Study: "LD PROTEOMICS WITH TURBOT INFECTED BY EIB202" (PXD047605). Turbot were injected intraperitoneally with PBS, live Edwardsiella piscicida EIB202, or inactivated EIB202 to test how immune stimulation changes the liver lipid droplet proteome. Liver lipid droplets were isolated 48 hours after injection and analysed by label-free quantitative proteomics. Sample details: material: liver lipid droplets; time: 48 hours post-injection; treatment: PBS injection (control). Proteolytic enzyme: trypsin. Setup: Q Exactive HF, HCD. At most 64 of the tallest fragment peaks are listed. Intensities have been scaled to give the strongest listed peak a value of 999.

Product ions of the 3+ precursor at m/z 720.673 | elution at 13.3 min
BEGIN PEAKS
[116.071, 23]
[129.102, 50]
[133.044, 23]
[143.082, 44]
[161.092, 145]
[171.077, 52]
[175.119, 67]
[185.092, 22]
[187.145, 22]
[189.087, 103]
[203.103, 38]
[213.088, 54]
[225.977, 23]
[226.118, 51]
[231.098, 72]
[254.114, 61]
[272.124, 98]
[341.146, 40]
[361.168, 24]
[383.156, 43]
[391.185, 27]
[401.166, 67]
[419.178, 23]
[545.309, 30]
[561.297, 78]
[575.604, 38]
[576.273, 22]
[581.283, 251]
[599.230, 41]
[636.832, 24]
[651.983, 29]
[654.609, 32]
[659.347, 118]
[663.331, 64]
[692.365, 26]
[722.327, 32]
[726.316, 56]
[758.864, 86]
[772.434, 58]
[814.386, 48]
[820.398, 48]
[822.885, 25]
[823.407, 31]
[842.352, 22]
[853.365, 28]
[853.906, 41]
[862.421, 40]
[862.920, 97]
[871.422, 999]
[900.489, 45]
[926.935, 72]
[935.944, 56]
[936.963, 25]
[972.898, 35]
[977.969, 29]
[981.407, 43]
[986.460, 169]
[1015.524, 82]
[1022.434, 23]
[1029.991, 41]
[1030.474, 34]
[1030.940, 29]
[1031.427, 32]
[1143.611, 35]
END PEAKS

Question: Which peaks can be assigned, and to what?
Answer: 175.119 -> y_1+; 545.309 -> y_4+; 659.347 -> y_5+; 772.434 -> y_6+; 900.489 -> y_7+; 1015.524 -> y_8+; 1143.611 -> y_9+; 636.832 -> y_10++; 758.864 -> y_12++; 822.885 -> y_13++; 871.422 -> y_14++; 935.944 -> y_15++; 986.460 -> y_16++; 1029.991 -> y_17++; 189.087 -> b_2+; 419.178 -> b_4+; 814.386 -> y_13-NH3++; 862.421 -> y_14-H2O++; 862.920 -> y_14-NH3++; 926.935 -> y_15-H2O++; 977.969 -> y_16-NH3++; 171.077 -> b_2-H2O+; 272.124 -> b_3-H2O+; 401.166 -> b_4-H2O+; 161.092 -> a_2+; 391.185 -> a_4+; 203.103 -> internal TE-CO; 213.088 -> internal TE-H2O; 226.118 -> internal PQ; 231.098 -> internal TE; 341.146 -> internal PQD; 599.230 -> internal PQDEE

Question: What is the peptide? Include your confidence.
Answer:
* TSTEPQDEEKDQLNEQLR (almost certain, 99%)

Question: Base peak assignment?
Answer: The ion observed at m/z 871.422 is y_14++. It represents the last 14 residues (PQDEEKDQLNEQLR), charge 2+.

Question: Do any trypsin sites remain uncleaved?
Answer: 1, after K10.

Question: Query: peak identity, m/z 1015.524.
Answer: That peak, m/z 1015.524, is y_8+: the last 8 residues (DQLNEQLR), charge 1+.

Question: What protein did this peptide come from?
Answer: Rab-GAP TBC domain-containing protein (rabgap1l, A0A8D3DHS4), residues 965 to 982 (not unique: other genes encoding it, 2).